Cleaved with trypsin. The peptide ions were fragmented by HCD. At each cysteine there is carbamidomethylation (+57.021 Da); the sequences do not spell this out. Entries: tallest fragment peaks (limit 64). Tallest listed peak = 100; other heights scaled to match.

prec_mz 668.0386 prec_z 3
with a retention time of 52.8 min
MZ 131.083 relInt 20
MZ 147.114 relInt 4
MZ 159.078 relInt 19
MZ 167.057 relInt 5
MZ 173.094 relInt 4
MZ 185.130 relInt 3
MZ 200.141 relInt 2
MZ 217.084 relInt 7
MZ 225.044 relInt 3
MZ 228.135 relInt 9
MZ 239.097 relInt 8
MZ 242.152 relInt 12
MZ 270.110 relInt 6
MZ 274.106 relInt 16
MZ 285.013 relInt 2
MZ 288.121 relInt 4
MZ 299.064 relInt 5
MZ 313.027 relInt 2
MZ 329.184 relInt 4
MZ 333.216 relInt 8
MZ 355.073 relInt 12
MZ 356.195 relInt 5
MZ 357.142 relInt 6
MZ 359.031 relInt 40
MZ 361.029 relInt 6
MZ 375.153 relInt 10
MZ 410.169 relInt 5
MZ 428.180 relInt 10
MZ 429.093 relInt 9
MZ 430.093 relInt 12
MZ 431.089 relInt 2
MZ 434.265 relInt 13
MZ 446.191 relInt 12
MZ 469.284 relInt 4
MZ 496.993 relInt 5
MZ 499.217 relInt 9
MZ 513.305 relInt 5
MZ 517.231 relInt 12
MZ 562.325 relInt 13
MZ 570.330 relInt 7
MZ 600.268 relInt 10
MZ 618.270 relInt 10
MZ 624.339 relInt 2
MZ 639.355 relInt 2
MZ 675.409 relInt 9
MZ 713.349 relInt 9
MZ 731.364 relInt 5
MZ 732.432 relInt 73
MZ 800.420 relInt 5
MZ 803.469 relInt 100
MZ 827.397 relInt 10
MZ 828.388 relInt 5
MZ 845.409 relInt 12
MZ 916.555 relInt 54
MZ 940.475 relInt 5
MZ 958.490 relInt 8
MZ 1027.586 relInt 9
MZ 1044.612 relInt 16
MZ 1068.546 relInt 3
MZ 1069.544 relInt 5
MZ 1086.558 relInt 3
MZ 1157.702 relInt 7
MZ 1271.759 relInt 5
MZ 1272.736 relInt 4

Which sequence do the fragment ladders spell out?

Precursor m/z 668.0386 at 3+ works out to 2001.094 Da neutral mass.

y fragments, read from the C-terminus, starting with one water and one proton (19.018):
y1 147.114: +128.096 = K
y3 333.216: +186.102 = a gap (could be S + V, in either order)
y4 434.265: +101.049 = T
y5 562.325: +128.060 = Q
y6 675.409: +113.084 = L/I
y7 732.432: +57.023 = G
y8 803.469: +71.037 = A
y9 916.555: +113.086 = L/I
y10 1044.612: +128.057 = Q
y11 1157.702: +113.090 = L/I
Last y -> MH+ (whole peptide): 844.40 = a gap, left open

b ladder from the N-terminus, baseline proton = 1.007:
b2 159.078: +158.071 = a gap (could be A + S, or G + T, in either order)
b3 274.106: +115.028 = D
b4 375.153: +101.047 = T
b5 446.191: +71.038 = A
b6 517.231: +71.040 = A
b8 731.364: +214.133 = a gap (could be L/I + T, in either order)
b9 845.409: +114.045 = N
b10 958.490: +113.081 = L/I
b11 1086.558: +128.068 = Q

Result: [158.071 Da]DTAA[214.133 Da]NLQLAGLQT[186.102 Da]K, incomplete where a mass is shown. L = Leu or Ile.

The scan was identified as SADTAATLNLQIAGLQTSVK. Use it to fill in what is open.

158.071: SA, 158.069 by calculation
214.133: TL, 214.132 by calculation
186.102: SV, 186.100 by calculation
Its calculated mass is 2001.074 Da, and the precursor gives 2001.094.

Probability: 99%
Fragment assignments:
131.083: a2
147.114: y1
159.078: b2
173.094: int TA
185.130: int IA
200.141: int LN-CO
217.084: int DT
228.135: int LN
242.152: int LQ
270.110: int ADT-H2O
274.106: b3
288.121: int ADT
329.184: int TLN
333.216: y3
356.195: int NLQ
357.142: b4-H2O
375.153: b4
428.180: b5-H2O
434.265: y4
446.191: b5
469.284: int LNLQ
499.217: b6-H2O
517.231: b6
562.325: y5
600.268: b7-H2O
675.409: y6
713.349: b8-H2O
731.364: b8
732.432: y7
803.469: y8
827.397: b9-H2O
828.388: b9-NH3
845.409: b9
916.555: y9
940.475: b10-H2O
958.490: b10
1027.586: y10-NH3
1044.612: y10
1068.546: b11-H2O
1086.558: b11
1157.702: y11